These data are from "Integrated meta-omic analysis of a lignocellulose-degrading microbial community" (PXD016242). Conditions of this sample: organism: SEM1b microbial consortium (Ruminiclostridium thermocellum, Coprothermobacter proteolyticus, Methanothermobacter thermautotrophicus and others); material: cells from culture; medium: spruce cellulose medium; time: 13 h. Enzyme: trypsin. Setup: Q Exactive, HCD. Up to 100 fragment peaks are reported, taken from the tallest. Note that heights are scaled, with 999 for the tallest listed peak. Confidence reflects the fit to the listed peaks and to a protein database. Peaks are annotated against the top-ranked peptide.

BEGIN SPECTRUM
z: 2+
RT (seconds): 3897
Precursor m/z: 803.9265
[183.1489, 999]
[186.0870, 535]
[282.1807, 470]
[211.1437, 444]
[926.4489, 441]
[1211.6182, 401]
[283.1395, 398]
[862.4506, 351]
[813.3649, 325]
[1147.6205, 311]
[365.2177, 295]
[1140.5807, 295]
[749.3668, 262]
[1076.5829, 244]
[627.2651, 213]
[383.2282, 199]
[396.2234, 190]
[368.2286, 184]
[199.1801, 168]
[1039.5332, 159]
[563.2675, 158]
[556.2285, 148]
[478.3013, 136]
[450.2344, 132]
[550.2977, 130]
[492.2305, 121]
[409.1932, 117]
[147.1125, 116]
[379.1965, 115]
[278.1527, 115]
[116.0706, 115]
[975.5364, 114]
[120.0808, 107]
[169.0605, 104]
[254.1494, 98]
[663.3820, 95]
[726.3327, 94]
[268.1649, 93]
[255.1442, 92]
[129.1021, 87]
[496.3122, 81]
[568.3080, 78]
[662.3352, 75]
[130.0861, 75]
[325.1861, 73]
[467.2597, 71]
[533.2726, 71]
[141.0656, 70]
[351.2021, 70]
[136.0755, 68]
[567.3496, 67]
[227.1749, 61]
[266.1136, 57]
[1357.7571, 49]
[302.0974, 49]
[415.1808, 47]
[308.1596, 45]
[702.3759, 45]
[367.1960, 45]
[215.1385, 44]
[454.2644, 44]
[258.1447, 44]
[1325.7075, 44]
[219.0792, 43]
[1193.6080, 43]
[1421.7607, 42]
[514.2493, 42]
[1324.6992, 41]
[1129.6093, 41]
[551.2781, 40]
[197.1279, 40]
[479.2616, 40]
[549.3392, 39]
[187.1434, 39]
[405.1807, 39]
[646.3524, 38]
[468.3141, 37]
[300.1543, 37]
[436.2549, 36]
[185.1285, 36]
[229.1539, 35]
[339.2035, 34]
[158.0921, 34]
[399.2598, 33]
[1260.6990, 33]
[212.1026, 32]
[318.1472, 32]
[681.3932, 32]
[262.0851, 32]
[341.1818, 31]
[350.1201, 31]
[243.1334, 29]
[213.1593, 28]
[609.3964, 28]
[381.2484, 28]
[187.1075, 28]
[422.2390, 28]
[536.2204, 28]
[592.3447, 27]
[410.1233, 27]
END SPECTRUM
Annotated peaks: 147.1125 -> y1, 278.1527 -> y2, 409.1932 -> y3, 556.2285 -> y4, 627.2651 -> y5, 726.3327 -> y6, 813.3649 -> y7, 926.4489 -> y8, 1039.5332 -> y9, 1140.5807 -> y10, 1211.6182 -> y11, 1324.6992 -> y12, 1421.7607 -> y13, 186.0870 -> b2, 283.1395 -> b3, 396.2234 -> b4, 467.2597 -> b5, 568.3080 -> b6, 681.3932 -> b7, 129.1021 -> y1-H2O, 130.0861 -> y1-NH3, 492.2305 -> y4-CH4SO, 563.2675 -> y5-CH4SO, 662.3352 -> y6-CH4SO, 749.3668 -> y7-CH4SO, 862.4506 -> y8-CH4SO, 975.5364 -> y9-CH4SO, 1076.5829 -> y10-CH4SO, 1147.6205 -> y11-CH4SO, 1193.6080 -> y11-H2O, 1260.6990 -> y12-CH4SO, 1357.7571 -> y13-CH4SO, 702.3759 -> y13-H2O 2+, 169.0605 -> b2-NH3, 266.1136 -> b3-NH3, 379.1965 -> b4-NH3, 450.2344 -> b5-NH3, 550.2977 -> b6-H2O, 551.2781 -> b6-NH3, 663.3820 -> b7-H2O, 158.0921 -> a2, 255.1442 -> a3, 368.2286 -> a4, 183.1489 -> internal-PI-CO, 185.1285 -> internal-IA, 187.1075 -> internal-SV, 187.1434 -> internal-TI-CO, 197.1279 -> internal-TI-H2O, 199.1801 -> internal-IL-CO, 211.1437 -> internal-PI, 212.1026 -> internal-NP, 215.1385 -> internal-TI, 219.0792 -> internal-AM[+15.9949], 227.1749 -> internal-IL, 258.1447 -> internal-SVA, 282.1807 -> internal-PIA, 318.1472 -> internal-VAM[+15.9949], 325.1861 -> internal-NPI, 350.1201 -> internal-AM[+15.9949]M, 383.2282 -> internal-PIAT, 399.2598 -> internal-IATI, 405.1807 -> internal-SVAM[+15.9949], 410.1233 -> internal-M[+15.9949]MM, 496.3122 -> internal-PIATI, 609.3964 -> internal-PIATIL, 1325.7075 -> y12 isotope
Sequences that fit:
1) ANPIATILSVAM[+15.9949]MMK: fairly high, 95%
Formula: C69H123N17O20S3; Calculated monoisotopic mass: 1605.8292 Da; Intensity explained: 83%; Backbone bonds with an ion: 13 of 14; Species: Acetivibrio thermocellus